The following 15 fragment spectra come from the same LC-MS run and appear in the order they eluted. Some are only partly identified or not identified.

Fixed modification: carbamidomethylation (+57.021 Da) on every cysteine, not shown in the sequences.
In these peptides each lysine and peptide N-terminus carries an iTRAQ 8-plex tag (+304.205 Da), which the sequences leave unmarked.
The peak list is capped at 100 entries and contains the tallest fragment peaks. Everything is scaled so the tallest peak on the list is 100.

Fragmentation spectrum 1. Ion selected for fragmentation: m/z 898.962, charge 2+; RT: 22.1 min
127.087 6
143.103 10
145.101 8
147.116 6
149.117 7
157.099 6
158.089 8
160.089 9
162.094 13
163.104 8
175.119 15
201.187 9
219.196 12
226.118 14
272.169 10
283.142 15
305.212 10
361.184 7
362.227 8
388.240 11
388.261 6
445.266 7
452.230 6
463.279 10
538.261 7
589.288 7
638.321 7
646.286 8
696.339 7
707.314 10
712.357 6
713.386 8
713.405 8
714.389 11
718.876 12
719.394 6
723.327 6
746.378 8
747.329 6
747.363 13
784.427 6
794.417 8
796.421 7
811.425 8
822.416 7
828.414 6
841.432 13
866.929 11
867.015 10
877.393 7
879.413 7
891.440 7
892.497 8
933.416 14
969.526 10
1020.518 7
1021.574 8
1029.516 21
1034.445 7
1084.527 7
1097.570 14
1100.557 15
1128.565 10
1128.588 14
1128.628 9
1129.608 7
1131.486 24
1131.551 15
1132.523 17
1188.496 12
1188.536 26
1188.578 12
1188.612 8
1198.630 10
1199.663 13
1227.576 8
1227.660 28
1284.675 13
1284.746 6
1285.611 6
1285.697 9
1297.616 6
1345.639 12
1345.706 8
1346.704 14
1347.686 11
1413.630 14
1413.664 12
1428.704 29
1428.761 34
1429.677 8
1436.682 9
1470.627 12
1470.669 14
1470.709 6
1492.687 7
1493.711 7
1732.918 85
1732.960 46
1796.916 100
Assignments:
y1-NH3 158.09
y1 175.12
cleaved tag 305.21
y6 713.39
b4 828.41
y8 969.53
b6 1084.53
y9 1097.57
y10 1198.63
y11 1345.71
prec 1796.92
Suggested sequence: M[+15.9949]FTQQQPQELAR
Assignment confidence: good
Theoretical neutral mass: 1795.9194 Da
Bond coverage: 6 of 11
Organism: Felis catus
Measured neutral mass: 1795.909 Da

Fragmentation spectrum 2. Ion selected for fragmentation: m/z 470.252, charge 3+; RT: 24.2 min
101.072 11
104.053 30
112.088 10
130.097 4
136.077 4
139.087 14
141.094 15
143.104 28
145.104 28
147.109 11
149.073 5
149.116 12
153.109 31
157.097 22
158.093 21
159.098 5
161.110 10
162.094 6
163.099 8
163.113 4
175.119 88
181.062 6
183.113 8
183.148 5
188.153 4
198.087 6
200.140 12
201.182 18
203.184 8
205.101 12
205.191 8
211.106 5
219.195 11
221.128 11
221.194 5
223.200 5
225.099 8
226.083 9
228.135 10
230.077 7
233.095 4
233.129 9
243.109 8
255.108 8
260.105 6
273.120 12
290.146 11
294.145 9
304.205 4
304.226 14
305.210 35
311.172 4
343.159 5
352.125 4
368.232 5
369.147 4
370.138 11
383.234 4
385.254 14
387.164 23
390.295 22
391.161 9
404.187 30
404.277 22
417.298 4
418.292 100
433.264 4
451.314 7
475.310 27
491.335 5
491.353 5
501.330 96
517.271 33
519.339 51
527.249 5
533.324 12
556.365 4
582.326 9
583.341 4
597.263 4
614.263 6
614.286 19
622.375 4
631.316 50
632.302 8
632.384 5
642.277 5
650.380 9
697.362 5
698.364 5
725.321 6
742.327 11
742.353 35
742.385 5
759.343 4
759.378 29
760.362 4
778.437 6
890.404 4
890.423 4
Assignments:
Imm-Q 101.07
Imm-M 104.05
Imm-R-NH3 112.09
y1-NH3 158.09
y1-NH3 iso1 159.10
y1 175.12
internal NL-CO 200.14
internal TM-CO 205.10
internal NL 228.14
internal ND 230.08
internal TM 233.10
internal QN 243.11
internal MQ 260.11
y2-NH3 273.12
y2 290.15
cleaved tag 305.21
internal LND 343.16
y3-NH3 387.16
a1 390.30
y3 404.19
b1 418.29
a2 491.35
b2-H2O 501.33
y4 517.27
b2 519.34
y5-NH3 614.29
y5 631.32
b3-H2O 632.38
b3 650.38
y6-NH3 742.35
y6 759.38
b4 778.44
y7 890.42
Suggested sequence: LTMQNLNDR
Assignment confidence: good
Next best: ITMQNLNDR, speculative
Theoretical neutral mass: 1407.7447 Da
Bond coverage: 8 of 8
Measured neutral mass: 1407.734 Da

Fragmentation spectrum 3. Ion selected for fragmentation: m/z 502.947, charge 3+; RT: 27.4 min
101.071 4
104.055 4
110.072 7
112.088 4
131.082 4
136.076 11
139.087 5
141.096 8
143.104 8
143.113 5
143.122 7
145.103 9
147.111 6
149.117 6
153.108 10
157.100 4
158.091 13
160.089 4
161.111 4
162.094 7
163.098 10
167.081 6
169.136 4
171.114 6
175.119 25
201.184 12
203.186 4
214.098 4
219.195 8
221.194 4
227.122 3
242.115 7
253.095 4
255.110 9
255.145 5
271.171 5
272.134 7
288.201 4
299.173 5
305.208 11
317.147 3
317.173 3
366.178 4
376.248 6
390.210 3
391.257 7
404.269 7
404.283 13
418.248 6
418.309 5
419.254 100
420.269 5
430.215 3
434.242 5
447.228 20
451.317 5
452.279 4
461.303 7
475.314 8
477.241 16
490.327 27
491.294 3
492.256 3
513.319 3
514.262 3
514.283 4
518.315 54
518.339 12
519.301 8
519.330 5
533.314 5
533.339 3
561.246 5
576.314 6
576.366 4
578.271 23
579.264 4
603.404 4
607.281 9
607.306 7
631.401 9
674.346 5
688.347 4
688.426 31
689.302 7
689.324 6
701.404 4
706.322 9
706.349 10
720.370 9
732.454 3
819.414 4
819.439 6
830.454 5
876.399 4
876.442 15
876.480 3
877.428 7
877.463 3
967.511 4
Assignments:
Imm-Q 101.07
Imm-M 104.06
Imm-R-NH3 112.09
y1-NH3 158.09
internal IG 171.11
y1 175.12
y2-NH3 272.13
y3 390.21
a1 391.26
b1 419.25
y8-NH3 2+ 430.22
y4 447.23
a2 490.33
b2 518.32
y5-NH3 561.25
y5 578.27
a3 603.40
b3 631.40
b4 688.43
y6-NH3 689.30
y6 706.32
y7 819.41
y8 876.44
Suggested sequence: NVIGLQMGTNR
Assignment confidence: firm
Theoretical neutral mass: 1505.8291 Da
Bond coverage: 9 of 10
Organism: Felis catus
Measured neutral mass: 1505.819 Da

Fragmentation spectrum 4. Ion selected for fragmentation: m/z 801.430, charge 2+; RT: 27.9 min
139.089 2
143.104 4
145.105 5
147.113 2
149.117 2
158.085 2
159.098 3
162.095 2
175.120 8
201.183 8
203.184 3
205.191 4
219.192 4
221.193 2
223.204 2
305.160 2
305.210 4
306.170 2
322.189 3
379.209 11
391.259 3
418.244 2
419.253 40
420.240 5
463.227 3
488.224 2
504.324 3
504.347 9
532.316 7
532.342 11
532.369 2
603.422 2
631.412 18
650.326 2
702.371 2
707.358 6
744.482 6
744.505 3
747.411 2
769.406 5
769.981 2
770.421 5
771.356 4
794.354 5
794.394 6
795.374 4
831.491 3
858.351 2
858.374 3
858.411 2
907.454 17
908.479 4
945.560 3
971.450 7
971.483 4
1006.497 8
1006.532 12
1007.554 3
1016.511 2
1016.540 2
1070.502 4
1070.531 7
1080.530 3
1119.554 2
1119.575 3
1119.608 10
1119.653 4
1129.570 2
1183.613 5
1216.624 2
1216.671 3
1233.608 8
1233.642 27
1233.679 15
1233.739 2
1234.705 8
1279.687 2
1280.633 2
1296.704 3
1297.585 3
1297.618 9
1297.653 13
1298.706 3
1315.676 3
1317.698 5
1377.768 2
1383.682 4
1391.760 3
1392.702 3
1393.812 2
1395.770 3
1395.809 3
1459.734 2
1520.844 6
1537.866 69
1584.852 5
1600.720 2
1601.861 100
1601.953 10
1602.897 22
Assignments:
y1 175.12
y2-NH3 305.16
cleaved tag 305.21
y2 322.19
a1 391.26
b1 419.25
a2 504.35
b2 532.34
a3 603.42
b3 631.41
y6-CH4SO 650.33
b4 744.48
y7 771.36
y8 858.37
b7 945.56
y9 971.45
y10-CH4SO 1006.53
y10 1070.53
y11 1183.61
prec 1601.86
Suggested sequence: NIVLSGGSTM[+15.9949]FR
Assignment confidence: firm
Theoretical neutral mass: 1600.8550 Da
Bond coverage: 8 of 11
Organism: Felis catus
Measured neutral mass: 1600.845 Da

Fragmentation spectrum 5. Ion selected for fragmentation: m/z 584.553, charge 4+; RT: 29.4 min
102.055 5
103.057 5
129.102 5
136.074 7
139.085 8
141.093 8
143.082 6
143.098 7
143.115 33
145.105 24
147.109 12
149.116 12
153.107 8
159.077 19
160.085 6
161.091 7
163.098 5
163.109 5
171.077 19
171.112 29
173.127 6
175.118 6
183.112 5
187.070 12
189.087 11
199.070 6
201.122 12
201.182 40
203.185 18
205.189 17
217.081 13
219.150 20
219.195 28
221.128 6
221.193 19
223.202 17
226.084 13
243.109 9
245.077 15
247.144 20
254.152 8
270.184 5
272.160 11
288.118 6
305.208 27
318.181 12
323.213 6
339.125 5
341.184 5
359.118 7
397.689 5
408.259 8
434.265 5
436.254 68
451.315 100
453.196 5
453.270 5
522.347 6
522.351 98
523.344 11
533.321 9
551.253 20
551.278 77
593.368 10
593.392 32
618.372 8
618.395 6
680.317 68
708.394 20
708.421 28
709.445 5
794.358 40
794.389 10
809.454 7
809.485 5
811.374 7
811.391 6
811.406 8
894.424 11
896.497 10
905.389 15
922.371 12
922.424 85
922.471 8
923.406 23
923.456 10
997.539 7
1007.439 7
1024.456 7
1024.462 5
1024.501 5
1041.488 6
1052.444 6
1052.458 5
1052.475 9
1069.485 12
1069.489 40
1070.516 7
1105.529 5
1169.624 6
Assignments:
Imm-E 102.06
internal AVT 272.16
cleaved tag 305.21
internal FVA 318.18
internal DEN 359.12
a1 408.26
b1 436.25
y1 451.32
y2 522.35
b2 551.28
y3 593.39
b3 680.32
b4 794.36
b5-H2O 905.39
b5 923.41
b6-H2O 1052.46
Suggested sequence: MDENEFVAVTSTNAAK
Assignment confidence: speculative
Measured neutral mass: 2334.183 Da

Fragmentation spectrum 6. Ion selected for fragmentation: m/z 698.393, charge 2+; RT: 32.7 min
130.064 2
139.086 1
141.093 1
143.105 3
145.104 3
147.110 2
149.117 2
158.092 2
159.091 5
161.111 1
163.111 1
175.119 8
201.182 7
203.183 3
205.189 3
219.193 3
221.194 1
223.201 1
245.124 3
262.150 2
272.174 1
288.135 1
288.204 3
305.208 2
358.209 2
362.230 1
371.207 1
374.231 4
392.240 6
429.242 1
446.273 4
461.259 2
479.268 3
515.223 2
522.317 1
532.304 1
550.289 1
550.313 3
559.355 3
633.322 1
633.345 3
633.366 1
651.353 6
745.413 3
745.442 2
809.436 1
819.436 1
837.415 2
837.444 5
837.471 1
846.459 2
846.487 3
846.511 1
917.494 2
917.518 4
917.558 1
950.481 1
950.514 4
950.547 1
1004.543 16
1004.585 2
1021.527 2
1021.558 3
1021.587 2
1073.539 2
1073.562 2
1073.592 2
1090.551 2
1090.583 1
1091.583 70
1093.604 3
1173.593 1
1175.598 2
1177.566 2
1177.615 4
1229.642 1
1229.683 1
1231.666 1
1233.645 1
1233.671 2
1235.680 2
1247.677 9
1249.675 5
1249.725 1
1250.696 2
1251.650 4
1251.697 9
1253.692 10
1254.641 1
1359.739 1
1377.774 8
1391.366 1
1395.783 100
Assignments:
y1-NH3 158.09
Imm-W 159.09
y1 175.12
y2-NH3 245.12
y2 262.15
y3-NH3 358.21
internal WLA 371.21
b1 392.24
y4-NH3 429.24
y4 446.27
b2-H2O 461.26
b2 479.27
a3 522.32
b3-H2O 532.30
b3 550.31
y5 559.36
b4-H2O 633.35
b4 651.35
y6 745.44
b5-H2O 819.44
b5 837.44
y7 846.49
y8 917.52
b6 950.51
y9 1004.54
b7 1021.56
prec 1395.78
Suggested sequence: SSATWLALSR
Assignment confidence: firm
Theoretical neutral mass: 1394.7825 Da
Bond coverage: 9 of 9
Organism: Felis catus
Measured neutral mass: 1394.771 Da

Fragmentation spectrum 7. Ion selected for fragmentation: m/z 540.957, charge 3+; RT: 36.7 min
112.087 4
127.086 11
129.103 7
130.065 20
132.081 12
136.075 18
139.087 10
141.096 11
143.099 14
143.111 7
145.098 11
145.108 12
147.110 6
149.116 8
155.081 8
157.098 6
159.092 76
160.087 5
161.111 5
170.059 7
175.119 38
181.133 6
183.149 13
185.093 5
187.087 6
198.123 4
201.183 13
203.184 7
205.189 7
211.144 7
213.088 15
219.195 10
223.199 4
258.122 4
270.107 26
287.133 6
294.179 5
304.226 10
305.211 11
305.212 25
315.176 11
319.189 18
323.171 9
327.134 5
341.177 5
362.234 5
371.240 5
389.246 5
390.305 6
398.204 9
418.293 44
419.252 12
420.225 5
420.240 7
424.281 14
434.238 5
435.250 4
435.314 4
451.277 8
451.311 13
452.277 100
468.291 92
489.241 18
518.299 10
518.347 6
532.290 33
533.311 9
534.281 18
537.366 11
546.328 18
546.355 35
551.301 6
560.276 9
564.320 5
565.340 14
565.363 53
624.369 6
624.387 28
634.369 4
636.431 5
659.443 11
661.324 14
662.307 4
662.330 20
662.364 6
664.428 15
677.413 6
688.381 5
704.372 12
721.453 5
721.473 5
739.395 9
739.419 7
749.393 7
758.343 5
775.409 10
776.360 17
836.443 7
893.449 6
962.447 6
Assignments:
Imm-R-NH3 112.09
Imm-W 159.09
y1 175.12
y2-NH3 287.13
cleaved tag 305.21
a1 390.31
b1 418.29
y4 489.24
b2 546.36
y5 560.28
b3 659.44
y6 661.32
y7-H2O 758.34
y7 776.36
y8 962.45
Suggested sequence: LQIWDTAGQER
Assignment confidence: tentative
Next best: LQLWDTAGQER, tentative
Measured neutral mass: 1619.849 Da

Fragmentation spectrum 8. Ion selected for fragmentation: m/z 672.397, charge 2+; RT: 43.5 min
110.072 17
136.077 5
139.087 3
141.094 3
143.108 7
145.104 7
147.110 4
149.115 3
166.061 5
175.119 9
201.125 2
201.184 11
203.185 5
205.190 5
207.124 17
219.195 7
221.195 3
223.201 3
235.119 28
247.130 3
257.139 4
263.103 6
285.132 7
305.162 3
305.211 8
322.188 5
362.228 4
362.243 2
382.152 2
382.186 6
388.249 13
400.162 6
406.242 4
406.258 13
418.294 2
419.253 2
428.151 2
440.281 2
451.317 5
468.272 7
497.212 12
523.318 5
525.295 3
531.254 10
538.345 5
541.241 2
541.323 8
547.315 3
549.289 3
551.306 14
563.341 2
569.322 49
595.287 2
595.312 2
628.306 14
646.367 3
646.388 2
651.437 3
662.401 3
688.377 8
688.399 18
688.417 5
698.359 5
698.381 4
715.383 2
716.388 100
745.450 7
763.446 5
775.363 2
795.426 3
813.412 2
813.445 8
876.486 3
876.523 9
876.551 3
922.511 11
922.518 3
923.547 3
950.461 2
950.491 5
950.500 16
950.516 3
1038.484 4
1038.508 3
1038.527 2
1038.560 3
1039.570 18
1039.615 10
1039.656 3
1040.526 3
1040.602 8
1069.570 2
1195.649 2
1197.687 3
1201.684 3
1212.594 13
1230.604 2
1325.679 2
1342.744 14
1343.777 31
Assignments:
Imm-Y 136.08
y1 175.12
y2-NH3 305.16
cleaved tag 305.21
y2 322.19
a1 440.28
b1 468.27
y5 563.34
y6 662.40
y7-H2O 745.45
y7 763.45
y8 876.52
b6 923.55
Suggested sequence: YLTVAAVFR
Assignment confidence: good
Theoretical neutral mass: 1342.7916 Da
Bond coverage: 7 of 8
Measured neutral mass: 1342.779 Da

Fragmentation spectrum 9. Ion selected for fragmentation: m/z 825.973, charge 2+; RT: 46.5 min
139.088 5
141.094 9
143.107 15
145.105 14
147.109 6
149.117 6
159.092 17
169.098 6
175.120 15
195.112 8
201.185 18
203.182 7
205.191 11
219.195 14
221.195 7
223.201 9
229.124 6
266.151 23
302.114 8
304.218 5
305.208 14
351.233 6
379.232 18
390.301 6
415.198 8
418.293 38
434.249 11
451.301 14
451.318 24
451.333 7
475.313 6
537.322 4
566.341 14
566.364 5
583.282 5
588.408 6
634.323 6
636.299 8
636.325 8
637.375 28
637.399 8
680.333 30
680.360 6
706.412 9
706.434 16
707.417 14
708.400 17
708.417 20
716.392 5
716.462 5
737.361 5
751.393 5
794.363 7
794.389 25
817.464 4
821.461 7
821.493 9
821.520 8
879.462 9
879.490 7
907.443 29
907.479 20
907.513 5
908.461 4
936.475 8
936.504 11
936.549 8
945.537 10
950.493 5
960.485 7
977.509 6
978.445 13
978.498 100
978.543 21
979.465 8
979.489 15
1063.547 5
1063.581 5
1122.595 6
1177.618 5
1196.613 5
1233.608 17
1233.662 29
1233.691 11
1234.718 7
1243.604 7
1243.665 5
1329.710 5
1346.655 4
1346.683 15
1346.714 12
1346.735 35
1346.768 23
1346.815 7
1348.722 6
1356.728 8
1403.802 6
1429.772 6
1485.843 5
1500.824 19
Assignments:
y1 175.12
a1 390.30
b1 418.29
b2 475.31
b3 588.41
y6 706.43
b4 716.46
prec-NH3 2+ 817.46
y7 821.46
b6 945.54
y9 1063.55
y11 1233.66
Suggested sequence: LGLQNDLFSLAR
Assignment confidence: good
Theoretical neutral mass: 1649.9408 Da
Bond coverage: 7 of 11
Organism: Felis catus
Measured neutral mass: 1649.931 Da

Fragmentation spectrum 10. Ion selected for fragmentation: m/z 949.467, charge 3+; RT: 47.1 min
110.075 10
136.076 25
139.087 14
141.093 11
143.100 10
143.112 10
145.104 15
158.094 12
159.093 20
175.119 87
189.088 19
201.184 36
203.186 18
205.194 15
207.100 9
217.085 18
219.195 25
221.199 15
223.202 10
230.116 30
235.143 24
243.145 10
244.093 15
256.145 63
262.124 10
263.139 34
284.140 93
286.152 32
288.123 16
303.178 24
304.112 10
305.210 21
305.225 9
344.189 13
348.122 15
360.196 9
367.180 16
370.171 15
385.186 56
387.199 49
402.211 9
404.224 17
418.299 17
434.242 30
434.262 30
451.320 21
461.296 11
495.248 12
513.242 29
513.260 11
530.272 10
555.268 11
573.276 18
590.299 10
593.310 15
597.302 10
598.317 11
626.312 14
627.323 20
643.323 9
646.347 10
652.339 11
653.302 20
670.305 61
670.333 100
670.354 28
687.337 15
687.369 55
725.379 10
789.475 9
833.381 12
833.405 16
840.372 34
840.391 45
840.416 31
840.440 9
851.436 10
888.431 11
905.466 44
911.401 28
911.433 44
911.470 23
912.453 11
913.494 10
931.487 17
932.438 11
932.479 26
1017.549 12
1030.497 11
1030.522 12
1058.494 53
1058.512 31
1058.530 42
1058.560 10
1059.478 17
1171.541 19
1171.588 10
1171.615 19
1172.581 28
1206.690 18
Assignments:
Imm-Y 136.08
y2-H2O 189.09
y2 207.10
y3-H2O 304.11
b1 434.26
y9 2+ 643.32
b3 725.38
b4 840.42
b5 911.43
a6 1030.52
b6 1058.51
b7 1171.59
y8 1172.58
Suggested sequence: EYQDAFLFNELKGETMDTS
Assignment confidence: good
Theoretical neutral mass: 2845.3942 Da
Bond coverage: 9 of 18
Organism: Felis catus
Measured neutral mass: 2845.379 Da

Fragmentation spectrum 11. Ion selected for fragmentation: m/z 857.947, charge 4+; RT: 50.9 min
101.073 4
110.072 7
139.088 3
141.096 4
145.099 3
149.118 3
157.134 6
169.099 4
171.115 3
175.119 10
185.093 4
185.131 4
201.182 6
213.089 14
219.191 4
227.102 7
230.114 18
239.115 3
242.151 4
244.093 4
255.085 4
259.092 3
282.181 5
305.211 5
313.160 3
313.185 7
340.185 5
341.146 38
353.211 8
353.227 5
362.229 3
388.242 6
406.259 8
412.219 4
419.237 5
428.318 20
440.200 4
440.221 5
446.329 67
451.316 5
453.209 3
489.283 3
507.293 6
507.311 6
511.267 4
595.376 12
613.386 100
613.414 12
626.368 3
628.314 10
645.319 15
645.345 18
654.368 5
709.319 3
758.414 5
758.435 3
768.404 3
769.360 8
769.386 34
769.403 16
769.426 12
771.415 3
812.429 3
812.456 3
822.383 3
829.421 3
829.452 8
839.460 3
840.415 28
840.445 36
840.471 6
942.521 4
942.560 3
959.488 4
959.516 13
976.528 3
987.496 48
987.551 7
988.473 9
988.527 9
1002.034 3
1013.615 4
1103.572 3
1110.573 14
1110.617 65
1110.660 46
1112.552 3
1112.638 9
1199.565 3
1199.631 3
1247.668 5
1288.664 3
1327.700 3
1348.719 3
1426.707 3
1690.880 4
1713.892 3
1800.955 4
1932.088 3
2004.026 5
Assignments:
Imm-H 110.07
y1 175.12
internal PAL 282.18
cleaved tag 305.21
internal AIQ 313.19
internal IPE 340.19
b1 406.26
y3 419.24
y9 2+ 507.29
b2 507.31
a3 626.37
y5-NH3 628.31
y5 645.35
b3 654.37
y6 758.41
b4 769.40
y7-NH3 812.43
y7 829.45
b5 840.45
y8 942.56
b6 987.50
y18 2+ 1002.03
y10 1110.62
b8 1199.57
y11 1247.67
b22-NH3 2+ 1327.70
y12 1348.72
b10 1426.71
y15 1690.88
y16-H2O 1800.96
Suggested sequence: TTFDAFPDQVAIQLNDTHPALAIPELMR
Assignment confidence: firm
Theoretical neutral mass: 3427.7753 Da
Bond coverage: 19 of 27
Organism: Felis catus
Measured neutral mass: 3427.759 Da

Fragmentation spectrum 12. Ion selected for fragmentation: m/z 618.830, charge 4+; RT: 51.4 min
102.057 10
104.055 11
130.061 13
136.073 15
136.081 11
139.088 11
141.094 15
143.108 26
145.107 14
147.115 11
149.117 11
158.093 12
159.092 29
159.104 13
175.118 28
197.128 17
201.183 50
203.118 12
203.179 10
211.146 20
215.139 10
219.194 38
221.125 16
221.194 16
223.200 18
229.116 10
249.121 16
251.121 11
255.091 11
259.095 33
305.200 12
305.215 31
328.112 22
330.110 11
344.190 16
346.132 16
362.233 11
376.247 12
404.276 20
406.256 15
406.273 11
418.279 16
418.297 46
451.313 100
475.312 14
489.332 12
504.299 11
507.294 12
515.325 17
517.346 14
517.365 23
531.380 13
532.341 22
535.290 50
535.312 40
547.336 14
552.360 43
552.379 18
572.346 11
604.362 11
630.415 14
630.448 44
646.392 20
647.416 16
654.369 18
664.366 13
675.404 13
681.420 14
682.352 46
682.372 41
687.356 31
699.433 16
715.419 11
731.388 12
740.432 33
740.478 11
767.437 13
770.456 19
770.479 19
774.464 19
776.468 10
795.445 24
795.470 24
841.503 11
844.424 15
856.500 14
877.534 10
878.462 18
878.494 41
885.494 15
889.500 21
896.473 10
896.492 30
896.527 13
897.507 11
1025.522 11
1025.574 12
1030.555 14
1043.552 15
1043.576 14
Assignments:
Imm-M 104.06
b1 406.26
y1 451.31
b2 535.31
y2 552.36
a3 654.37
b3-H2O 664.37
y3-H2O 681.42
b3 682.37
y3 699.43
y4 770.48
b4 795.45
y5 841.50
b5-H2O 878.49
b5 896.49
y15-NH3 2+ 1025.52
b6-H2O 1025.57
b6 1043.58
Suggested sequence: TEFLTFMNTELAAFTK
Assignment confidence: good
Theoretical neutral mass: 2471.3232 Da
Bond coverage: 11 of 15
Organism: Felis catus
Measured neutral mass: 2471.291 Da

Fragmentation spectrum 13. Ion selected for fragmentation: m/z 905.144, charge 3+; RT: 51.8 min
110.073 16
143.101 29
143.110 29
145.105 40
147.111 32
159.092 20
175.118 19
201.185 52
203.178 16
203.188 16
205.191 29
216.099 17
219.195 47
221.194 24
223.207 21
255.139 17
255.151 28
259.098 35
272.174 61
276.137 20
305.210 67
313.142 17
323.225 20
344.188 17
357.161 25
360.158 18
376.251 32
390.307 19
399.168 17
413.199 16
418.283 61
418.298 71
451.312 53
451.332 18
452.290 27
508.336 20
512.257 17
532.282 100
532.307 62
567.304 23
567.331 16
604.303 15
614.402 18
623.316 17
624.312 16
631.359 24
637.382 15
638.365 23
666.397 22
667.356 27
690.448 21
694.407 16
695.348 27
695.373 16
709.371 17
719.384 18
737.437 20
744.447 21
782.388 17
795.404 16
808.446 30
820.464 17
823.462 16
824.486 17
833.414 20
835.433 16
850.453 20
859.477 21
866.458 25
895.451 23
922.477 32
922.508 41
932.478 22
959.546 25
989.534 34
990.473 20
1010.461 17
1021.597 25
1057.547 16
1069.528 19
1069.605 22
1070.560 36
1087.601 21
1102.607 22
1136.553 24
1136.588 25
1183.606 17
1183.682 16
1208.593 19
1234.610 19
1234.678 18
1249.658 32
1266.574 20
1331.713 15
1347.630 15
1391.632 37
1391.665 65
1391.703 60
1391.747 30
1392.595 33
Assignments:
y1 175.12
y2-NH3 255.15
y2 272.17
b1 452.29
y4 532.28
b2 567.30
y5 631.36
b4 695.37
y6 744.45
b5 808.45
b6 922.51
y8 959.55
y9-H2O 1069.61
y9-NH3 1070.56
y9 1087.60
b8 1136.59
y10 1234.68
b9 1249.66
Suggested sequence: FDGALNVDLTEFQTNLVPYPR
Assignment confidence: good
Theoretical neutral mass: 2712.4066 Da
Bond coverage: 15 of 20
Measured neutral mass: 2712.410 Da

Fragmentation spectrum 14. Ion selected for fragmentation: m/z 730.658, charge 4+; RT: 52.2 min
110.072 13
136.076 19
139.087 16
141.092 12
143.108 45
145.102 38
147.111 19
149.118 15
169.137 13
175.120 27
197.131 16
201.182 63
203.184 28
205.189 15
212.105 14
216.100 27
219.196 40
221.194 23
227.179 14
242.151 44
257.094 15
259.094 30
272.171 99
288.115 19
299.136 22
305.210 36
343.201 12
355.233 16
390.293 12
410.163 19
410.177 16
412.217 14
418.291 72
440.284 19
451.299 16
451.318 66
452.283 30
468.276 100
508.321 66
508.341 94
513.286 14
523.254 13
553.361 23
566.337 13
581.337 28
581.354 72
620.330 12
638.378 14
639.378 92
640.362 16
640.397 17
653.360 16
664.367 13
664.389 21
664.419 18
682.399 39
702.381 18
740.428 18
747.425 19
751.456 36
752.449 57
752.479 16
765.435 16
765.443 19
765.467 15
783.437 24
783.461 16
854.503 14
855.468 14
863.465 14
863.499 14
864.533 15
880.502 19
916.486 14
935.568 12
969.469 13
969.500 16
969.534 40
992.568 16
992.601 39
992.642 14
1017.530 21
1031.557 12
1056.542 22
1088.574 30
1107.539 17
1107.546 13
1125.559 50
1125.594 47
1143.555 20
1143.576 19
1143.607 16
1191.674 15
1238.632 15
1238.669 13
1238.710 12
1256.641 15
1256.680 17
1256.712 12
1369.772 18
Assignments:
Imm-Y 136.08
internal LLQ 355.23
a1 440.28
y1 451.32
b1 468.28
y2 508.34
a2 553.36
b2 581.35
y3 639.38
b3-H2O 664.39
b3 682.40
b4-H2O 765.44
b4 783.46
b5 854.50
y5-NH3 863.50
y13-NH3 2+ 880.50
b6 969.53
b7 1056.54
b8-H2O 1125.56
b8 1143.58
b9-H2O 1238.67
b9 1256.68
b10 1369.77
Suggested sequence: YLTTADSSLLQTNTLLQLMGK
Assignment confidence: firm
Theoretical neutral mass: 2918.6248 Da
Bond coverage: 13 of 20
Organism: Felis catus
Measured neutral mass: 2918.603 Da

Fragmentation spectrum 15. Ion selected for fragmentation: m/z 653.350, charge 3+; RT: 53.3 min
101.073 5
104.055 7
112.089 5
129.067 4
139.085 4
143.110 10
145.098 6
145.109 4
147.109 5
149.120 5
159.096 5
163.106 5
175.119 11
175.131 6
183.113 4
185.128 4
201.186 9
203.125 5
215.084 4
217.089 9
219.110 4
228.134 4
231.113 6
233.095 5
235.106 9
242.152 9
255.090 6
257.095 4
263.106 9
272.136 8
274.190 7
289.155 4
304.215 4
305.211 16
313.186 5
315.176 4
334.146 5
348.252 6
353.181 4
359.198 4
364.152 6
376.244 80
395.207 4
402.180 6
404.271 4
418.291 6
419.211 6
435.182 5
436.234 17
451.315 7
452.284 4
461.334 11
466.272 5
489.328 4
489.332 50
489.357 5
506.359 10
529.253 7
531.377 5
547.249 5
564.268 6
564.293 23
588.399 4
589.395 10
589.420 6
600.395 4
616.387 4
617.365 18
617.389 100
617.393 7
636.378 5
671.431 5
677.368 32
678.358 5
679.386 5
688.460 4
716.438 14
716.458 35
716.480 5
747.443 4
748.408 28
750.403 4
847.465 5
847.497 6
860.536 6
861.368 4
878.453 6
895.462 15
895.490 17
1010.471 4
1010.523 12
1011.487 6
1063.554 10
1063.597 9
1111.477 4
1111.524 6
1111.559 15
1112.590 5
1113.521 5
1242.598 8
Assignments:
Imm-M 104.06
y1 175.12
internal AI 185.13
internal MT-H2O 215.08
internal QV 228.13
internal MT 233.10
internal LQ 242.15
y2-NH3 272.14
cleaved tag 305.21
internal AIQ 313.19
a1 348.25
internal TDF 364.15
b1 376.24
y3-NH3 419.21
y3 436.23
a2 461.33
b2 489.33
y4 564.29
a3 589.40
b3 617.39
y5 677.37
b4 716.46
y6 748.41
b5 847.50
y7-NH3 878.45
y7 895.49
y8 1010.52
b7 1063.60
y9 1111.56
y10 1242.60
Suggested sequence: ALQVMTDFAIQFNR
Assignment confidence: firm
Theoretical neutral mass: 1957.0398 Da
Bond coverage: 12 of 13
Organism: Felis catus
Measured neutral mass: 1957.028 Da

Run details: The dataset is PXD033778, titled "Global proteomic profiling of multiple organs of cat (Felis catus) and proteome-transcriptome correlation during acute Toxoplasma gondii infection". Origin (species): Felis catus. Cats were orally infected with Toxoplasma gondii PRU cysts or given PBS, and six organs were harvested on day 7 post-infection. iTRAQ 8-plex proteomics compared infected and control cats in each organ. Recorded for this sample: time: 7 days post-infection. Peptides were generated by digestion with trypsin. MS instrument: TripleTOF 5600.